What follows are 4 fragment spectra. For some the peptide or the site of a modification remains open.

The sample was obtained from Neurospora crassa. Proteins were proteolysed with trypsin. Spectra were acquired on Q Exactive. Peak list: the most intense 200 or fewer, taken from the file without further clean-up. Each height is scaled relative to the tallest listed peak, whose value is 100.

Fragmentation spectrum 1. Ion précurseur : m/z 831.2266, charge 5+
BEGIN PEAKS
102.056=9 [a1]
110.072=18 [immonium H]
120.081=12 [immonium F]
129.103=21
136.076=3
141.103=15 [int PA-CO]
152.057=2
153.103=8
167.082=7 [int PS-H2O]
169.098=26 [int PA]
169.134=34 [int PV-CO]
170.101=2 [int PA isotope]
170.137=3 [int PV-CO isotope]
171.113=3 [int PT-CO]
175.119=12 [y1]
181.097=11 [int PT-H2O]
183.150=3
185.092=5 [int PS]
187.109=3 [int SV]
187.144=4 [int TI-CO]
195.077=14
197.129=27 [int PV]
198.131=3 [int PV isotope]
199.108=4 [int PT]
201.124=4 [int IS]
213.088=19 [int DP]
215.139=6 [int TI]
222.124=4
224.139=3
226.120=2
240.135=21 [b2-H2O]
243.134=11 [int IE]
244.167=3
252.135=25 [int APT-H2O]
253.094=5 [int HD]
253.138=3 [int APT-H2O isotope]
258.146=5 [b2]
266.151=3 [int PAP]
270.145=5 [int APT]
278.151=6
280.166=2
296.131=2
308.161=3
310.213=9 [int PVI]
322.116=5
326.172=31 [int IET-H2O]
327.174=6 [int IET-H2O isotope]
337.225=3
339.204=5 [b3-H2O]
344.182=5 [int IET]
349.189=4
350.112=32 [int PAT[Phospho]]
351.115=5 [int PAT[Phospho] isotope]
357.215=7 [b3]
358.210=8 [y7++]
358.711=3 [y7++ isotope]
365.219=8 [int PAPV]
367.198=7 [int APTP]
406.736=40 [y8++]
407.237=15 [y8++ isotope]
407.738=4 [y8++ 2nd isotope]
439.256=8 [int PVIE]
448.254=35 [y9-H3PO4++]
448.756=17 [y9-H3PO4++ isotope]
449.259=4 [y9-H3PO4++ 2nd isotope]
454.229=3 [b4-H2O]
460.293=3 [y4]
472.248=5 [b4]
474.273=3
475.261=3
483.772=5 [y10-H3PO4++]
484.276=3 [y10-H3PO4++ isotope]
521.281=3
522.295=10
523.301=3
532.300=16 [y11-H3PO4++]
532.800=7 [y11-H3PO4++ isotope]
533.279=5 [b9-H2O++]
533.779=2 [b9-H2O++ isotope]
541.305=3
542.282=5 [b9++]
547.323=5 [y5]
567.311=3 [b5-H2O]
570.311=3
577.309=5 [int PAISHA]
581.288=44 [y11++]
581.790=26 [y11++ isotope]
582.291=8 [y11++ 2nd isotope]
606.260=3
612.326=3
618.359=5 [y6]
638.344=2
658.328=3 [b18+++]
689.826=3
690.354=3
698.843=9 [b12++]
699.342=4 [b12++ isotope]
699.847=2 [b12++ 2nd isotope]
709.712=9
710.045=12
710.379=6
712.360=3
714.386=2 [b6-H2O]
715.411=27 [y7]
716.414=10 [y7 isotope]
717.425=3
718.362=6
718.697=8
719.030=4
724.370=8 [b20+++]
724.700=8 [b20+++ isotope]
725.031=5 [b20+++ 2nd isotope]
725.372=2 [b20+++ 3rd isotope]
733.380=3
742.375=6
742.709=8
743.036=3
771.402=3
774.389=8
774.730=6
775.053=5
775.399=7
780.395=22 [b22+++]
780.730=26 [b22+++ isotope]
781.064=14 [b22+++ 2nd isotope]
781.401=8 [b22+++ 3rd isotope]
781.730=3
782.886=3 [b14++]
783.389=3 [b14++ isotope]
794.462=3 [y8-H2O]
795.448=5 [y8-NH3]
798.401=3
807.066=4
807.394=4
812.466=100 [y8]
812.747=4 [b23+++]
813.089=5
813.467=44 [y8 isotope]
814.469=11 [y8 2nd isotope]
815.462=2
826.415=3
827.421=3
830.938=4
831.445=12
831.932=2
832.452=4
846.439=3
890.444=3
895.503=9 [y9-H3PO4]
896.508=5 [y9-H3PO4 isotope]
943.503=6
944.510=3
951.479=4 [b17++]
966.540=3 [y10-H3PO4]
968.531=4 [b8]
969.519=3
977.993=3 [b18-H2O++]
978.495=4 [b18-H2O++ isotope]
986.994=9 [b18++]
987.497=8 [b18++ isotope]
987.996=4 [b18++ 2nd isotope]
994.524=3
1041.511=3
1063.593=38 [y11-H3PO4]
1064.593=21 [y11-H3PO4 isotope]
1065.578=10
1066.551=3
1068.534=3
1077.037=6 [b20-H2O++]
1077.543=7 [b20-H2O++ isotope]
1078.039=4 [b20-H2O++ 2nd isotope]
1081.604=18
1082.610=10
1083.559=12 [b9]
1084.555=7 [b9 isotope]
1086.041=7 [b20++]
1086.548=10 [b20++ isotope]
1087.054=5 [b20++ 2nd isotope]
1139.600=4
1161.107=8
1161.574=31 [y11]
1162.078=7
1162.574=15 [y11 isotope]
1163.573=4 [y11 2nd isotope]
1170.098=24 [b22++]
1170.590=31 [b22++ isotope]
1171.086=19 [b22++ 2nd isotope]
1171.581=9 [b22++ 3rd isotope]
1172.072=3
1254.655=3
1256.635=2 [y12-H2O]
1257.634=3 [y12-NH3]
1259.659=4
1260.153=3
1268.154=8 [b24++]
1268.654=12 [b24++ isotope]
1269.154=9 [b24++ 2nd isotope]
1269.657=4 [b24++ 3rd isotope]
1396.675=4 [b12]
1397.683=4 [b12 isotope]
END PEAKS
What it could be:
- EKVDLFVHDPSEPAISHAPTPAPVIETIPAT[Phospho]PPASSVVR [very strong, 99%]
Mods: phosphorylation on T31
Theoretical neutral mass: 4151.0980 Da
Precursor mass error: -0.3 ppm
Cleavages seen: 20 of 38
Residues whose order the peaks leave open: E1-K2, L5-H8, P10-E12, P13-A14, I15-H17, P19-T20, P21-A22, I25-I28, P29-T31, S36-V38

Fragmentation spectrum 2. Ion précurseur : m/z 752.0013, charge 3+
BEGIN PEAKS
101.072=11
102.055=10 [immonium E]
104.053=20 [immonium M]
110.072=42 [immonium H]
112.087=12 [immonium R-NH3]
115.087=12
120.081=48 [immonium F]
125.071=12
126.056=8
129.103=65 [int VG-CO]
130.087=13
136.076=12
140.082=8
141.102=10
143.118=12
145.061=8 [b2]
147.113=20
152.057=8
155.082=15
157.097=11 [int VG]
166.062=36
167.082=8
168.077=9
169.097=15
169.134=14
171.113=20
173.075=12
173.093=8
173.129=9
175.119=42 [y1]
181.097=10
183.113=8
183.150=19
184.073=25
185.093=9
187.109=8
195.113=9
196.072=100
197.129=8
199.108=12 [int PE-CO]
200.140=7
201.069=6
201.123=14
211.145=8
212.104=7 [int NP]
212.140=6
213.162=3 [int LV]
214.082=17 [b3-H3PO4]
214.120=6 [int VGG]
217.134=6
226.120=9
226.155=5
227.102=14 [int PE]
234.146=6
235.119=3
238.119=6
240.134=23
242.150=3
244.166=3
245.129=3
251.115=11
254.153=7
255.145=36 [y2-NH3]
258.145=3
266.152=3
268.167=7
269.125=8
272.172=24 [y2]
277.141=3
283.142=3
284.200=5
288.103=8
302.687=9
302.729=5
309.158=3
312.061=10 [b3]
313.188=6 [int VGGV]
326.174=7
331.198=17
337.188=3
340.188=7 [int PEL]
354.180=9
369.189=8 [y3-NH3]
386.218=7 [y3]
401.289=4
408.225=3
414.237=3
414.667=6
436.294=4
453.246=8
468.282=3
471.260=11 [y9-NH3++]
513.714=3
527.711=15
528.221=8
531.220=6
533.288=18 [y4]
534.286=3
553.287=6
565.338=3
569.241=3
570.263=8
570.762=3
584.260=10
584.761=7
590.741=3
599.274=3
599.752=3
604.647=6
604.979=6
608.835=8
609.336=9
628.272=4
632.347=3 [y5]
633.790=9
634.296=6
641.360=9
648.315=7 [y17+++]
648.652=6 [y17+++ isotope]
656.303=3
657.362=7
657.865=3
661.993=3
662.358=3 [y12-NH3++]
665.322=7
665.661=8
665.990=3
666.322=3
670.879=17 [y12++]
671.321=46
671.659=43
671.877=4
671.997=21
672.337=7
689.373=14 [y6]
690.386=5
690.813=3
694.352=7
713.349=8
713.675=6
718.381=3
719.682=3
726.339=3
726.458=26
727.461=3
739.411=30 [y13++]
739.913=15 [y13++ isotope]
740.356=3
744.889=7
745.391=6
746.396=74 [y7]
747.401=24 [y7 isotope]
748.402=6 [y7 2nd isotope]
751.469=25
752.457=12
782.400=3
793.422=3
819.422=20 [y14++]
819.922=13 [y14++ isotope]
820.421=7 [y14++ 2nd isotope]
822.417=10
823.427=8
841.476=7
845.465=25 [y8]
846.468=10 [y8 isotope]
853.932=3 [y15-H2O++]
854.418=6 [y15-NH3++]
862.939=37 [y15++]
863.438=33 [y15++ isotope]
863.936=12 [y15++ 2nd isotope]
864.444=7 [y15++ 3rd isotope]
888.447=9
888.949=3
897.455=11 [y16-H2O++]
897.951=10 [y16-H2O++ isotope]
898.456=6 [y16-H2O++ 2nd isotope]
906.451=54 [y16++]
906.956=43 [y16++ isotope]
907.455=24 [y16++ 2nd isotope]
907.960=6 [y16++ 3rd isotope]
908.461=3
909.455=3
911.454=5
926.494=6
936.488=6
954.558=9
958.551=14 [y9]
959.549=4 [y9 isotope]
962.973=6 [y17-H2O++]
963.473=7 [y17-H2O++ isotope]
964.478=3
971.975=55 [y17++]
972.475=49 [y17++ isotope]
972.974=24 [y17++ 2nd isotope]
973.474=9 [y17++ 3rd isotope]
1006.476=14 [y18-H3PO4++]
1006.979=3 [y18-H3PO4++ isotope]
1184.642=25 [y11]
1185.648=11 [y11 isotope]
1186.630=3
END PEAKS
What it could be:
- GSS[Phospho]MSSC[Carbamidomethyl]HRPELVGGVFNPR [strong, 90%]
- GS[Phospho]SMSSC[Carbamidomethyl]HRPELVGGVFNPR [very weak, 5%]
The fragments leave the site open.
Mods: phosphorylation on S3 and carbamidomethylation on C7
Theoretical neutral mass: 2252.9820 Da
Precursor mass error: +0.0 ppm
Cleavages seen: 17 of 19
Residues whose order the peaks leave open: G1-S2, P10-E11

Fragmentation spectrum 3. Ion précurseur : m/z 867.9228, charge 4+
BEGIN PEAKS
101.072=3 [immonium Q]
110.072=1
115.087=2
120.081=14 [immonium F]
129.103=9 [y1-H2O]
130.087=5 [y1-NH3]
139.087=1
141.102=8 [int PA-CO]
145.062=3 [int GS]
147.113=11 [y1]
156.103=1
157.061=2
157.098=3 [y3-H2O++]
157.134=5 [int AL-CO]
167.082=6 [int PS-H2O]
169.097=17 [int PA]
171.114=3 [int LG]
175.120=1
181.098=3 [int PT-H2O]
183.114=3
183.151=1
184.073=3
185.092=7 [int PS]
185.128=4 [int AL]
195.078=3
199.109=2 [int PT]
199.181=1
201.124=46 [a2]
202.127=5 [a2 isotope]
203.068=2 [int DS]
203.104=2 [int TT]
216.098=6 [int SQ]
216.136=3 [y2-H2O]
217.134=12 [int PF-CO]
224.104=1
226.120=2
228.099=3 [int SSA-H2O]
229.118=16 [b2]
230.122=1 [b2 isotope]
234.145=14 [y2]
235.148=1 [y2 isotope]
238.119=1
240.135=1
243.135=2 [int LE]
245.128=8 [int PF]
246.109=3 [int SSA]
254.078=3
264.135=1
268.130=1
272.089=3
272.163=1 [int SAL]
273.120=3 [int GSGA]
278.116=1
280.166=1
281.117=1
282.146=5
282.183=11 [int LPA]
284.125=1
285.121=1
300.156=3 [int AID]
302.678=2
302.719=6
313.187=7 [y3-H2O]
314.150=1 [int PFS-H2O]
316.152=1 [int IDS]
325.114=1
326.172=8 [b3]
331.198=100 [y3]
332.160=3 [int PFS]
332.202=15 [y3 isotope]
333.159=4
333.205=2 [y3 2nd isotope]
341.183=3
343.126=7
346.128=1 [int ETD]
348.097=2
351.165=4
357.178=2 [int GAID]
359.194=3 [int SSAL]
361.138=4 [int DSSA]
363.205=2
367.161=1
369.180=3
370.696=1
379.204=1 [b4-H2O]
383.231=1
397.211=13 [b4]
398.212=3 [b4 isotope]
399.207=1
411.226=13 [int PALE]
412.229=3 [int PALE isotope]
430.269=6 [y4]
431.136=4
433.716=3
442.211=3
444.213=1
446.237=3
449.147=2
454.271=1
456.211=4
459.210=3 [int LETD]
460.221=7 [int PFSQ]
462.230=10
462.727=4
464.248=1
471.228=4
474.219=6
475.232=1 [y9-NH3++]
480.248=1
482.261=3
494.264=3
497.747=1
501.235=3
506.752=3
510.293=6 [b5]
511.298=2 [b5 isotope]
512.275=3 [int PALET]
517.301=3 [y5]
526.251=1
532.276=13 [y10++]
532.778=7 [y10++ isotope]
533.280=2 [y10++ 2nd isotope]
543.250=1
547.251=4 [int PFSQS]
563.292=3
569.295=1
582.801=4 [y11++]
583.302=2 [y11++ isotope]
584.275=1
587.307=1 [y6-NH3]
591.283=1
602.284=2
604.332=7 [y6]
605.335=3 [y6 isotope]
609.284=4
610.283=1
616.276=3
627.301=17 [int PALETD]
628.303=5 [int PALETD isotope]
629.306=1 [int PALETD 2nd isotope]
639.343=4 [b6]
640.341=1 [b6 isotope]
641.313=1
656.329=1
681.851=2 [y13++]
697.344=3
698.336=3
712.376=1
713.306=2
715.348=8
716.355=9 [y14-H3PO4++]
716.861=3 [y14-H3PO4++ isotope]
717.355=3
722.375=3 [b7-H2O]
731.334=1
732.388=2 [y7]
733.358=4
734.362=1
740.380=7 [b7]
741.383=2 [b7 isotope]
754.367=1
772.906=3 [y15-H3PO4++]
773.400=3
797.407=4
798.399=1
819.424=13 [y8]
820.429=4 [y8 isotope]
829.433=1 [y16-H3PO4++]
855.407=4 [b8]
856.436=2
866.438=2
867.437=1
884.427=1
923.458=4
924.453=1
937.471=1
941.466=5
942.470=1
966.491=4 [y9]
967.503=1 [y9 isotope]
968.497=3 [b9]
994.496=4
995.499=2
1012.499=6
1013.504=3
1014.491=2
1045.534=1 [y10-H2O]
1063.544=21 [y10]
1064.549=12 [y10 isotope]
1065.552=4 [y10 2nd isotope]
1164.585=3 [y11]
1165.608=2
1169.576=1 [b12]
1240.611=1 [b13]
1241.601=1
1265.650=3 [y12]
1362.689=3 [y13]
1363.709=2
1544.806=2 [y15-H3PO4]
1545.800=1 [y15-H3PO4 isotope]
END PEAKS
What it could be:
- DLPALETDLGSGAIDSSALIS[Phospho]PTTPFSQSSVPSK [strong, 95%]
Mods: phosphorylation on S21
Theoretical neutral mass: 3467.6597 Da
Precursor mass error: +0.7 ppm
Cleavages seen: 23 of 33
Residues whose order the peaks leave open: D1-L2, G10-G12, I14-S21

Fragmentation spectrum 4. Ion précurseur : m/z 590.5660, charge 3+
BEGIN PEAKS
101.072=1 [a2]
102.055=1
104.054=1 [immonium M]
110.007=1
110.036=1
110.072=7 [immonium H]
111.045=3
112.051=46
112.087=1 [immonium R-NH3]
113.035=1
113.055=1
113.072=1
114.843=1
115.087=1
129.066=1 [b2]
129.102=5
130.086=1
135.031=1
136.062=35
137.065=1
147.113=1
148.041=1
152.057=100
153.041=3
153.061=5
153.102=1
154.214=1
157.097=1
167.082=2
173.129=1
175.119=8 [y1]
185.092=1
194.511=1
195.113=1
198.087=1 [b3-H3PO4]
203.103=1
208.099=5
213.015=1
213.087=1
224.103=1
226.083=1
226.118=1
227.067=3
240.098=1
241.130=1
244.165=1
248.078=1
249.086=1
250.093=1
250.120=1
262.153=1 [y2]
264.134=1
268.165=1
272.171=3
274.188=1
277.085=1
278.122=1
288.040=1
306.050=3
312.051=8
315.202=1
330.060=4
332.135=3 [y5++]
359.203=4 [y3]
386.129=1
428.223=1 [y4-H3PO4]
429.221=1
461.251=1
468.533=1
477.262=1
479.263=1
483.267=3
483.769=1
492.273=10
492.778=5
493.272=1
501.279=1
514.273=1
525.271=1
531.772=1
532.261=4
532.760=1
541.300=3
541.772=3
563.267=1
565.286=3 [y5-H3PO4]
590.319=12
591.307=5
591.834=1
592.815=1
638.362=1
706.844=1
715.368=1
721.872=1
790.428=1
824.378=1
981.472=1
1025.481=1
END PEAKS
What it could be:
- AGS[Phospho]AHGTMASGVHS[Phospho]PSR [weak, 45%]
- AGSAHGTMAS[Phospho]GVHS[Phospho]PSR [very weak, 25%]
- AGSAHGT[Phospho]MASGVHS[Phospho]PSR [very weak, 15%]
The fragments leave the site open.